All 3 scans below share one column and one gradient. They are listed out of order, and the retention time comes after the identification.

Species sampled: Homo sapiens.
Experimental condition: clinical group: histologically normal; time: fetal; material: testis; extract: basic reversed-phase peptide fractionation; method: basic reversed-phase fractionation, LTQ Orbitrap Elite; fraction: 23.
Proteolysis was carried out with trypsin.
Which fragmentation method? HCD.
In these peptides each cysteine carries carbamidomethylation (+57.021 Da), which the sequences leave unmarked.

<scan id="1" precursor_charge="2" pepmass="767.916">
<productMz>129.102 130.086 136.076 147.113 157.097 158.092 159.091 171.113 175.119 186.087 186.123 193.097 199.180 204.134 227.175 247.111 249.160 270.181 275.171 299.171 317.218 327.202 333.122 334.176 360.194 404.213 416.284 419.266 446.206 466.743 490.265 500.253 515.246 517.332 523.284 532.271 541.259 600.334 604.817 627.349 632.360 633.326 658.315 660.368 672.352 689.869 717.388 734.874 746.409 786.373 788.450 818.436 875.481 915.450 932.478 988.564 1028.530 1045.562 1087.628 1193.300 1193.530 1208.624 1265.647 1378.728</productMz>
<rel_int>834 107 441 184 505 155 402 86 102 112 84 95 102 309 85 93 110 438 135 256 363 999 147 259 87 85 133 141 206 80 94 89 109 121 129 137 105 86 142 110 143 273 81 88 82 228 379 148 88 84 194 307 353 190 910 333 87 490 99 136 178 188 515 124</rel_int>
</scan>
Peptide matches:
1) [+43.0058]-ILGYINTGKQEGAK, probability 95%
Fragment matches:
  129.102 a1
  130.086 y1-NH3
  136.076 immonium Y
  147.113 y1
  157.097 b1
  171.113 internal LG
  186.123 internal GK
  270.181 b2
  275.171 y3
  327.202 b3
  334.176 internal LGY
  404.213 y4
  466.743 y9^2
  490.265 b4
  515.246 y5-NH3
  523.284 y10^2
  532.271 y5
  604.817 y11^2
  633.326 y12^2
  660.368 y6
  689.869 y13^2
  717.388 b6
  818.436 b7
  915.450 y9-NH3
  932.478 y9
  1028.530 y10-NH3
  1045.562 y10
  1208.624 y11
  1265.647 y12
  1378.728 y13
Retention time: 47.9 min

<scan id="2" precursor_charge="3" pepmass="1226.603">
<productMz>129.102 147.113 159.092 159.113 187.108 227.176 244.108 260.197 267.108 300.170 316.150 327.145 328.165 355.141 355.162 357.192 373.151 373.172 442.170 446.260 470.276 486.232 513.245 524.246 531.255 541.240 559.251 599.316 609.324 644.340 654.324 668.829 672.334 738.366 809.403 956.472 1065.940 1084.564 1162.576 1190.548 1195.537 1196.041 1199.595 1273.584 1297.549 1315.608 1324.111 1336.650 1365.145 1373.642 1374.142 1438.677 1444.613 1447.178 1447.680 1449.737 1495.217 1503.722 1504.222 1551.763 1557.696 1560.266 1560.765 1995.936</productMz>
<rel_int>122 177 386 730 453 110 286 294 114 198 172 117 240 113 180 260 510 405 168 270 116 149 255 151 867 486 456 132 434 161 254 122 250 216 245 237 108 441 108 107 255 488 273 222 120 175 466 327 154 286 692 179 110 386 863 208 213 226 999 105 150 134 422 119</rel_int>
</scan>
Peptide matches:
1) SVEGWILFVTGVHEEATEEDIHDKFAEYGEIK, probability 99%
Fragment matches:
  129.102 y1-H2O
  147.113 y1
  159.092 immonium W
  159.113 a2
  187.108 b2
  227.176 internal IL
  244.108 internal GW
  260.197 y2
  267.108 internal HE
  300.170 internal WI
  316.150 b3
  355.141 internal EGW-H2O
  355.162 b4-H2O
  357.192 internal GWI
  373.151 internal EGW
  373.172 b4
  446.260 y4
  470.276 internal GWIL
  486.232 internal EGWI
  531.255 a5
  541.240 b5-H2O
  559.251 b5
  609.324 y5
  644.340 a6
  654.324 b6-H2O
  668.829 y11^2
  672.334 b6
  738.366 y6
  809.403 y7
  956.472 y8
  1084.564 y9
  1195.537 y20^2
  1196.041 y20^2 isotope
  1199.595 y10
  1273.584 y22^2
  1315.608 y23-NH3^2
  1324.111 y23^2
  1336.650 y11
  1373.642 y24^2
  1374.142 y24^2 isotope
  1438.677 y25-NH3^2
  1447.178 y25^2
  1447.680 y25^2 isotope
  1449.737 y12
  1495.217 y26-NH3^2
  1503.722 y26^2
  1551.763 y27-NH3^2
  1560.266 y27^2
  1560.765 y27^2 isotope
Retention time: 70.6 min

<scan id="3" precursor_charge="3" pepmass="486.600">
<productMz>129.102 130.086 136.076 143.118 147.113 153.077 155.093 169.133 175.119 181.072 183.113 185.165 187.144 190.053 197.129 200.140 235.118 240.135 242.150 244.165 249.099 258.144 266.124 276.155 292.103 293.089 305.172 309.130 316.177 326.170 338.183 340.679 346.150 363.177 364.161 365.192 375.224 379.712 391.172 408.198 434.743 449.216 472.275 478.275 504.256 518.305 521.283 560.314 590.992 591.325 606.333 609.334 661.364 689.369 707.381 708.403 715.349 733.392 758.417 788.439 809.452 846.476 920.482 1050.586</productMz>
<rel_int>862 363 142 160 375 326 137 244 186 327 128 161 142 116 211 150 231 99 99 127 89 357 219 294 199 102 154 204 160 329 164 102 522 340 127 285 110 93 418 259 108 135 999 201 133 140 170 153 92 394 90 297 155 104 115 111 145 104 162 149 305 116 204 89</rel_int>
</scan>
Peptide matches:
1) [+43.0058]-HQVIQTVHPVEK, probability 99%
Fragment matches:
  129.102 y1-H2O
  130.086 y1-NH3
  147.113 y1
  153.077 a1
  169.133 internal PV-CO
  181.072 b1
  197.129 internal PV
  235.118 internal HP
  242.150 internal IQ
  258.144 y2-H2O
  276.155 y2
  292.103 b2-NH3
  305.172 y5^2
  309.130 b2
  326.170 internal PVE
  338.183 internal TVH
  375.224 y3
  391.172 b3-NH3
  408.198 b3
  472.275 y4
  504.256 b4-NH3
  521.283 b4
  591.325 y5-H2O
  609.334 y5
  708.403 y6
  809.452 y7
  920.482 y8-NH3
  1050.586 y9
Retention time: 22.8 min